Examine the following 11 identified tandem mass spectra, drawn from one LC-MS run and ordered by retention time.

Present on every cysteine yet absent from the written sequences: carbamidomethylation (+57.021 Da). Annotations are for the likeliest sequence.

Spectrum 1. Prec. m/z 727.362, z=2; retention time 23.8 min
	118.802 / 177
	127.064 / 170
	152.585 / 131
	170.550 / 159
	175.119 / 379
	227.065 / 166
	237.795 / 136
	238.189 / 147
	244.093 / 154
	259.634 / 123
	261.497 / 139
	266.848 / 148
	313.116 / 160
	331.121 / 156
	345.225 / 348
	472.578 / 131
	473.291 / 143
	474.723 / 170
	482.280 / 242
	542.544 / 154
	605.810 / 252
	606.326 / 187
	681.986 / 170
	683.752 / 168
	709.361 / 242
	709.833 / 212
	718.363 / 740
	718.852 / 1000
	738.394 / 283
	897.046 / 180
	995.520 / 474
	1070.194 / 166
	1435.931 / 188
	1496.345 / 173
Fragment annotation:
175.119 y1 +R
345.225 y3 +GI
482.280 y4 +H
738.394 y6 +QQ
995.520 y9 +GSL
605.810 y11++ +SQ
244.093 b2 +QD
331.121 b3 +S
227.065 b2-NH3
313.116 b3-H2O
718.363 parent-H2O++
718.852 parent-NH3++
Proposed peptide: QDSQGSLQQHGIR (99%)
Theoretical neutral mass: 1452.7070 Da | Observed mass: 1452.709 Da

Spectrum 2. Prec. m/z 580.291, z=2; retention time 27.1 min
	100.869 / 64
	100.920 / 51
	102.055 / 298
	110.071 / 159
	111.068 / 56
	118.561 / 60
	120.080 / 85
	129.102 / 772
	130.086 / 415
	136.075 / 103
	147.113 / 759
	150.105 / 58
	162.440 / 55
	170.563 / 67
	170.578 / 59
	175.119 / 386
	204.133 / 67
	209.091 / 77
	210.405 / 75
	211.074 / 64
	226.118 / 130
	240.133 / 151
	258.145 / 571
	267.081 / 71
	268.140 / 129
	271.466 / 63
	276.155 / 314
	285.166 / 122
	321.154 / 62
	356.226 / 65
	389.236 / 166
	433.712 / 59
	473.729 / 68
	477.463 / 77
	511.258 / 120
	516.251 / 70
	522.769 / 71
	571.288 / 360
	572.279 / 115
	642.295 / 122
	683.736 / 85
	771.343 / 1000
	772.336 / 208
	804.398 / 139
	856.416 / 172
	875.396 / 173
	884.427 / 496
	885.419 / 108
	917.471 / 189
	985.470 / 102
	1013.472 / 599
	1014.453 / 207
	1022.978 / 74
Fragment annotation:
147.113 y1 +K
276.155 y2 +E
389.236 y3 +I
285.166 b2 +QR
511.258 b4 +PE
642.295 b5 +M
771.343 b6 +E
884.427 b7 +I
1013.472 b8 +E
129.102 y1-H2O
130.086 y1-NH3
258.145 y2-H2O
268.140 b2-NH3
433.712 b7-H2O++
985.470 a8
571.288 parent-H2O++
102.055 imm(E)
Proposed peptide: QRPEMEIEK (99%)
Theoretical neutral mass: 1158.5703 Da | Observed mass: 1158.567 Da

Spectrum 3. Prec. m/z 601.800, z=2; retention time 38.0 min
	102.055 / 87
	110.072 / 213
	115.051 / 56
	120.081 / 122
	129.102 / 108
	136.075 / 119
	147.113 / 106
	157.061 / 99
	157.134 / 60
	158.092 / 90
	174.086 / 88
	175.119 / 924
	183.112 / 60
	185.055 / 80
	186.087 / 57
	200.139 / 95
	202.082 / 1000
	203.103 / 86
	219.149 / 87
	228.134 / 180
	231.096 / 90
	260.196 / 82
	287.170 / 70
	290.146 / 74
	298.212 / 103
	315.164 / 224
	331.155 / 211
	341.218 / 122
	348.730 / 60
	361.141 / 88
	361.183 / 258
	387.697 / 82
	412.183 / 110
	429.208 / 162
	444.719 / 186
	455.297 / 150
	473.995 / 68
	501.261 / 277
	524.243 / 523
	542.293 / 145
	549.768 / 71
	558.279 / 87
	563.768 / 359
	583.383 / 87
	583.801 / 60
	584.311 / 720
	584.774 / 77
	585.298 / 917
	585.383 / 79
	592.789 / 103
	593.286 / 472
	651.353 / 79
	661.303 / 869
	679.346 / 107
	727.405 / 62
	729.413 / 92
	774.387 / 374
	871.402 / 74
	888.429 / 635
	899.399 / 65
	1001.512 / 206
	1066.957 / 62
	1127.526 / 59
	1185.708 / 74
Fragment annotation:
175.119 y1 +R
290.146 y2 +D
361.183 y3 +A
524.243 y4 +Y
661.303 y5 +H
331.155 y5++
774.387 y6 +L
387.697 y6++
888.429 y7 +N
444.719 y7++
1001.512 y8 +L
501.261 y8++
558.279 y9++ +N
202.082 b2 +SN
315.164 b3 +L
429.208 b4 +N
542.293 b5 +L
679.346 b6 +H
158.092 y1-NH3
871.402 y7-NH3
549.768 y9-NH3++
185.055 b2-NH3
412.183 b4-NH3
174.086 a2
287.170 a3
651.353 a6
592.789 parent-H2O++
593.286 parent-NH3++
200.139 int(NL-CO)
228.134 int(NL)
341.218 int(LNL)
110.072 imm(H)
136.075 imm(Y)
Proposed peptide: SNLNLHYADR (99%)
Theoretical neutral mass: 1201.5840 Da | Observed mass: 1201.585 Da

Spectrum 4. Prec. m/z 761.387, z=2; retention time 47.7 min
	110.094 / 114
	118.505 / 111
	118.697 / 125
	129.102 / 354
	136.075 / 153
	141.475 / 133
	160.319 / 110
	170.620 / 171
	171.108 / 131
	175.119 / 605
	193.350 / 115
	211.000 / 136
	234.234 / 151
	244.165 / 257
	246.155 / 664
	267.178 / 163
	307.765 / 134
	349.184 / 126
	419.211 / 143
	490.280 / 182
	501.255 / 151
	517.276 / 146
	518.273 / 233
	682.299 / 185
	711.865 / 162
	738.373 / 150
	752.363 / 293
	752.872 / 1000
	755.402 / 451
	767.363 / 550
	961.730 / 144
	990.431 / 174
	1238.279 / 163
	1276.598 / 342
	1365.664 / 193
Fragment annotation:
175.119 y1 +R
246.155 y2 +A
767.363 y7
1365.664 y12
755.402 b6
1276.598 b11
738.373 b6-NH3
752.872 parent-NH3++
136.075 imm(Y)
Proposed peptide: RLEQIDAYSAEAR (90%)
Theoretical neutral mass: 1520.7583 Da | Protein: ABC transporter domain-containing protein (AXG93_4201s1400, A0A176WB83) | Protein positions: 334-346 | Observed mass: 1520.759 Da

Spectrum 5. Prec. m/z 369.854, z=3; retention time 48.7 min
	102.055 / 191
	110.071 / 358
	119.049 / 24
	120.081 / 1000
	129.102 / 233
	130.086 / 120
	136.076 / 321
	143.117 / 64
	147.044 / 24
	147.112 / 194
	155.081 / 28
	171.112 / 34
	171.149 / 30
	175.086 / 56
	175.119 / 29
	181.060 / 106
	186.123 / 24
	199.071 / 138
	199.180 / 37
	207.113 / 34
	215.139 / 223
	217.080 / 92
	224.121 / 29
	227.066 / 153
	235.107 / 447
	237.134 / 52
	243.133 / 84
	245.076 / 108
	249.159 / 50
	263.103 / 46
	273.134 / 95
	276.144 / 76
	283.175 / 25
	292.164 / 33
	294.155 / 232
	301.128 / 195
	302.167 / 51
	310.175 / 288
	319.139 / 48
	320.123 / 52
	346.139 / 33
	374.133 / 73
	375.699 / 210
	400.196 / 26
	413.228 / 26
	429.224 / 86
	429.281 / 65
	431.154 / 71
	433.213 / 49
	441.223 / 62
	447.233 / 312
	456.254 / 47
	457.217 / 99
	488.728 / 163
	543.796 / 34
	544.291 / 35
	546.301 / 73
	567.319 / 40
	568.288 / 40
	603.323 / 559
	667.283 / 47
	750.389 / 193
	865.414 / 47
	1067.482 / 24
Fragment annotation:
147.112 y1 +K
310.175 y2 +Y
447.233 y3 +H
224.121 y3++
546.301 y4 +V
603.323 y5 +G
302.167 y5++
750.389 y6 +F
375.699 y6++
865.414 y7 +D
433.213 y7++
243.133 b2 +IE
129.102 y1-H2O
130.086 y1-NH3
292.164 y2-H2O
429.224 y3-H2O
488.728 y8-H2O++
215.139 a2
217.080 int(ED-CO)
227.066 int(ED-H2O)
235.107 int(DF-CO)
237.134 int(VH)
245.076 int(ED)
263.103 int(DF)
273.134 int(HY-CO)
294.155 int(GVH)
301.128 int(HY)
320.123 int(DFG)
400.196 int(VHY)
441.223 int(FGVH)
457.217 int(GVHY)
102.055 imm(E)
110.071 imm(H)
120.081 imm(F)
136.076 imm(Y)
Proposed peptide: IEDFGVHYK (99%)
Theoretical neutral mass: 1106.5397 Da | Observed mass: 1106.540 Da

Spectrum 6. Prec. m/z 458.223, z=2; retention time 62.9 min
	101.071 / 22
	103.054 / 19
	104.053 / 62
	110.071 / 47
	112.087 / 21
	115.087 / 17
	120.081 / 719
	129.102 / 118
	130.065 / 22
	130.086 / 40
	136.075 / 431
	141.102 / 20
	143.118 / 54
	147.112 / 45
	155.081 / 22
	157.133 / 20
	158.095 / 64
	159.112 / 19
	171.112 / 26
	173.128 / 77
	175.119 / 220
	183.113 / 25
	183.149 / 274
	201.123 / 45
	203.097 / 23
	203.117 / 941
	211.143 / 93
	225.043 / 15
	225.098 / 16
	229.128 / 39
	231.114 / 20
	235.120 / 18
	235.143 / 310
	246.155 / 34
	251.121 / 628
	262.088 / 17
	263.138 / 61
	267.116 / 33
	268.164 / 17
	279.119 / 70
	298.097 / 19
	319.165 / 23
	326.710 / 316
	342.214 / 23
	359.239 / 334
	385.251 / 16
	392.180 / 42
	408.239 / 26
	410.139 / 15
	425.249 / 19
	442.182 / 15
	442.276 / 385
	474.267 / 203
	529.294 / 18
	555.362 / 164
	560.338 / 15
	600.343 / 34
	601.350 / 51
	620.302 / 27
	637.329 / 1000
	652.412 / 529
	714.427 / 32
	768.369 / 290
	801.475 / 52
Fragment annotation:
175.119 y1 +R
246.155 y2 +A
359.239 y3 +L
474.267 y4 +D
637.329 y5 +Y
319.165 y5++
768.369 y6 +M
279.119 b2 +FM
442.182 b3 +Y
229.128 y2-NH3
342.214 y3-NH3
620.302 y5-NH3
251.121 a2
392.180 int(YDL)
410.139 int(MYD)
104.053 imm(M)
112.087 imm(R-NH3)
120.081 imm(F)
136.075 imm(Y)
Proposed peptide: FMYDLAR (99%)
Theoretical neutral mass: 914.4320 Da | Observed mass: 914.431 Da

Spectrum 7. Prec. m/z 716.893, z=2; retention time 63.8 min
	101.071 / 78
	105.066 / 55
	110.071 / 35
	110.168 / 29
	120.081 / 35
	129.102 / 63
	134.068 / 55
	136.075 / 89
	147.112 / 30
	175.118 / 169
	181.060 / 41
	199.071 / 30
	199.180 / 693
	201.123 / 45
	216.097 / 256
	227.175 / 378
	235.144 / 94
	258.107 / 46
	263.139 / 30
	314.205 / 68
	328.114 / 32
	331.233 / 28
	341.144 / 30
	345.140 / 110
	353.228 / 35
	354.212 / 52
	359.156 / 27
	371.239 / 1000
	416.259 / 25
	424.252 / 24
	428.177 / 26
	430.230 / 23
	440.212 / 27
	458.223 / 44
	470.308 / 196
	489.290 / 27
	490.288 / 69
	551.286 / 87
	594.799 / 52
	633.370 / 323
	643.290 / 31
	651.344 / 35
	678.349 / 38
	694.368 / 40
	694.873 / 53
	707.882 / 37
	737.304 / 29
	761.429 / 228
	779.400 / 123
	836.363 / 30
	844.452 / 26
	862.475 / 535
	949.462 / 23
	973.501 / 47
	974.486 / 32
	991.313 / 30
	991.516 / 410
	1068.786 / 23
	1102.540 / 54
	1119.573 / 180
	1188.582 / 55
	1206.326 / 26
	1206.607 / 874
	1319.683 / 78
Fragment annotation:
175.118 y1 +R
371.239 y3 +PV
470.308 y4 +V
633.370 y5 +Y
761.429 y6 +Q
862.475 y7 +T
991.516 y8 +E
1119.573 y9 +Q
1206.607 y10 +S
1319.683 y11 +L
227.175 b2 +IL
314.205 b3 +S
353.228 y3-H2O
354.212 y3-NH3
973.501 y8-H2O
974.486 y8-NH3
1102.540 y9-NH3
551.286 y9-H2O++
594.799 y10-H2O++
651.344 y11-H2O++
424.252 b4-H2O
199.180 a2
707.882 parent-H2O++
201.123 int(LS)
216.097 int(SQ)
235.144 int(YV-CO)
258.107 int(QE)
263.139 int(YV)
341.144 int(QET-H2O)
345.140 int(SQE)
359.156 int(QET)
458.223 int(LSQE)
101.071 imm(Q)
136.075 imm(Y)
Proposed peptide: ILSQETQYVPVR (99%)
Theoretical neutral mass: 1431.7722 Da | Protein: 3,4-dihydroxy-2-butanone kinase (AXG93_3415s1380, A0A176WEB1) | Protein positions: 249-260 | Observed mass: 1431.771 Da

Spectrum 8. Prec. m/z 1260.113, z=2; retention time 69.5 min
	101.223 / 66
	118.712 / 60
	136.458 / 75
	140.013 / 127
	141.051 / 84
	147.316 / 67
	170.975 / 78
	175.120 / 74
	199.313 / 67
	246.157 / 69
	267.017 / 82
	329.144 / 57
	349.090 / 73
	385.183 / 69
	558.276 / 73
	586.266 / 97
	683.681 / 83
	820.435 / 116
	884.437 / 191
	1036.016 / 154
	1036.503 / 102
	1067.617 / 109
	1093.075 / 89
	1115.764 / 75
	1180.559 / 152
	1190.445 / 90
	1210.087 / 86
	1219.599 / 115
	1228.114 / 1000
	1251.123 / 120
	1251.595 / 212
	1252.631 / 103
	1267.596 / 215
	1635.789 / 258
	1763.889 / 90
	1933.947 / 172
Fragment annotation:
175.120 y1 +R
246.157 y2 +A
1180.559 y11
1267.596 y12 +S
1635.789 y16
1763.889 y17 +Q
1933.947 y19 +GL
1036.016 y20++ +H
586.266 b5
884.437 b8 +GLQ
1252.631 b12
820.435 b8-CH4SO
558.276 a5
1228.114 parent-CH4SO++
1251.123 parent-H2O++
1251.595 parent-NH3++
Proposed peptide: M[+15.9949]TSLHGLQGPTISPVYSNSTGEAR (90%)
Theoretical neutral mass: 2518.2122 Da | Observed mass: 2518.211 Da

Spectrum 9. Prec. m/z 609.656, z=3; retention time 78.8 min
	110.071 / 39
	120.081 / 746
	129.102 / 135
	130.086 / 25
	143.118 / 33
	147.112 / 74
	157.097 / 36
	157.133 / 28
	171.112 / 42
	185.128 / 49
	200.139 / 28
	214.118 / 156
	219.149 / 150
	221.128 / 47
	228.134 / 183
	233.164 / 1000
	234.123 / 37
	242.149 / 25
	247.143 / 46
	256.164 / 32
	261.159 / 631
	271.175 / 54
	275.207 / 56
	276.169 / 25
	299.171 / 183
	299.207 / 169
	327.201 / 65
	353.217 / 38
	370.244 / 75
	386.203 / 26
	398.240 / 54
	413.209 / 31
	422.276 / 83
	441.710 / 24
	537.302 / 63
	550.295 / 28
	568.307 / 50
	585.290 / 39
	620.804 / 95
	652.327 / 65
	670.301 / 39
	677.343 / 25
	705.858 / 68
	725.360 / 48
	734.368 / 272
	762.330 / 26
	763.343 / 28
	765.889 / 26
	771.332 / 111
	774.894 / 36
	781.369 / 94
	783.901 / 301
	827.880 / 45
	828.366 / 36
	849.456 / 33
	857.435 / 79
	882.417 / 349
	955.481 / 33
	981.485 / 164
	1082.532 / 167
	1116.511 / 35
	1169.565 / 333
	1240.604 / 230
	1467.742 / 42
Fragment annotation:
147.112 y1 +K
275.207 y2 +K
422.276 y3 +F
537.302 y4 +D
652.327 y5 +D
781.369 y6 +E
882.417 y7 +T
441.710 y7++
981.485 y8 +V
1082.532 y9 +T
1169.565 y10 +S
585.290 y10++
1240.604 y11 +A
620.804 y11++
677.343 y12++ +L
705.858 y13++ +G
734.368 y14++ +G
783.901 y15++ +V
857.435 y16++ +F
261.159 b2 +IF
129.102 y1-H2O
130.086 y1-NH3
725.360 y14-H2O++
774.894 y15-H2O++
233.164 a2
143.118 int(GL-CO)
157.097 int(VG)
157.133 int(LA-CO)
171.112 int(GL)
185.128 int(LA)
214.118 int(VGG)
219.149 int(FV-CO)
228.134 int(GGL)
242.149 int(GLA)
247.143 int(FV)
276.169 int(FK)
299.171 int(GGLA)
327.201 int(VGGL)
120.081 imm(F)
Proposed peptide: IFVGGLASTVTEDDFKK (99%)
Theoretical neutral mass: 1825.9462 Da | Protein: RRM domain-containing protein (AXG93_3617s1200, A0A176WDB5) | Protein positions: 108-124 | Observed mass: 1825.946 Da

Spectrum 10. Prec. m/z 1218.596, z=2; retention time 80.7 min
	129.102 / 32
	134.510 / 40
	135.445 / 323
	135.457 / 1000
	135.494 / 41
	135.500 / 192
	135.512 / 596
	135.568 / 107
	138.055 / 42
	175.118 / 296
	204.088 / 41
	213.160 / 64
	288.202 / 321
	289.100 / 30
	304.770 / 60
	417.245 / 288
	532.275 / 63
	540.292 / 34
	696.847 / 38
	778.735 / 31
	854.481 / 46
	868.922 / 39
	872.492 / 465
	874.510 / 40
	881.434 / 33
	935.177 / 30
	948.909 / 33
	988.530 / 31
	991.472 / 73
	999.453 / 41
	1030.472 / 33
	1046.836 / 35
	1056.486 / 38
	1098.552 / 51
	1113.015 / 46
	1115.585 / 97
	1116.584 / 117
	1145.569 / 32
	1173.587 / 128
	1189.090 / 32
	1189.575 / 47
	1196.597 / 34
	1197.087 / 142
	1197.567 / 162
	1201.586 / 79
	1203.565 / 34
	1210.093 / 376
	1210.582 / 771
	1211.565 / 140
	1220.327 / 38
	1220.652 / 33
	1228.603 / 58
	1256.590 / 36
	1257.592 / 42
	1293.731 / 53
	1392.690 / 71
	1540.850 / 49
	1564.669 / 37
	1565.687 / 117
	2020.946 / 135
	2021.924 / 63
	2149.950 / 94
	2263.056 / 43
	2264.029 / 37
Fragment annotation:
175.118 y1 +R
288.202 y2 +I
417.245 y3 +E
532.275 y4 +D
872.492 y7 +ALR
1115.585 y10 +GAD
213.160 b2 +VL
1564.669 b14
854.481 y7-H2O
1098.552 y10-NH3
1210.093 parent-NH3++
1116.584 y10 isotope
Proposed peptide: VLLNTCQSEFEGADALRDEIR (90%)
Theoretical neutral mass: 2435.1751 Da | Protein: MI domain-containing protein (AXG93_960s1220, A0A176VG49) | Protein positions: 329-349 | Observed mass: 2435.177 Da

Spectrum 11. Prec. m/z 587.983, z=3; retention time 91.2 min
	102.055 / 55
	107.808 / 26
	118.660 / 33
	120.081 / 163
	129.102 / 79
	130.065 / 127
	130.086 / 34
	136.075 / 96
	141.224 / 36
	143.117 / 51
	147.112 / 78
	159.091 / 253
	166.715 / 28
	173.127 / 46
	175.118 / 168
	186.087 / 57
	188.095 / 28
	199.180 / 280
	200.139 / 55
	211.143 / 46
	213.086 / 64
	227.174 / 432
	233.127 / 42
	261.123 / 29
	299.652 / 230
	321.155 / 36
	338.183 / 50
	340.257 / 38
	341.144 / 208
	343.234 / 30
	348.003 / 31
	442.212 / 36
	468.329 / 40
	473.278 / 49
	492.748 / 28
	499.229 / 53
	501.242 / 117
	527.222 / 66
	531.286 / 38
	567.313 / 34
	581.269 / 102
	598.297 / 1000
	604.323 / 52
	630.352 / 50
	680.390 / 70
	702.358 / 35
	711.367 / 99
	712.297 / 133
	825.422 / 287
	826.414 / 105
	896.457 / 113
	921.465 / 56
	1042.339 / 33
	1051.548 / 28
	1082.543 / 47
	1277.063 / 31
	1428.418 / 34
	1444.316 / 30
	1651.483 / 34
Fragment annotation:
175.118 y1 +R
338.183 y2 +Y
501.242 y3 +Y
598.297 y4 +P
299.652 y4++
825.422 y6 +NI
896.457 y7 +A
1082.543 y8 +W
227.174 b2 +LL
340.257 b3 +I
680.390 b6 +PDQ
1051.548 b9 +WAN
321.155 y2-NH3
581.269 y4-NH3
199.180 a2
186.087 int(AN)
211.143 int(IP)
213.086 int(PD)
233.127 int(PY-CO)
261.123 int(PY)
341.144 int(PDQ)
527.222 int(PDQW)
712.297 int(PDQWAN)
136.075 imm(Y)
159.091 imm(W)
Proposed peptide: LLIPDQWANIPYYR (99%)
Theoretical neutral mass: 1760.9250 Da | Protein: Phytoene dehydrogenase (AXG93_2255s1080, A0A176W9U0) | Protein positions: 384-397 | Observed mass: 1760.927 Da

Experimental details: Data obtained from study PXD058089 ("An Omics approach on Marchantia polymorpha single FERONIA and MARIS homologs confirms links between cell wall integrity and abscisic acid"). The biological source of the sample is Marchantia polymorpha. Sample conditions: run type: fraction series; material: thallus with rhizoids; pooled conditions: Tak-1, Tak-2, Mpfer-1, Mpmri-1; extract: strong cation exchange fractionation; fraction: SCX fraction 8. The peptides result from digestion with trypsin. Measured on Q Exactive Plus (HCD).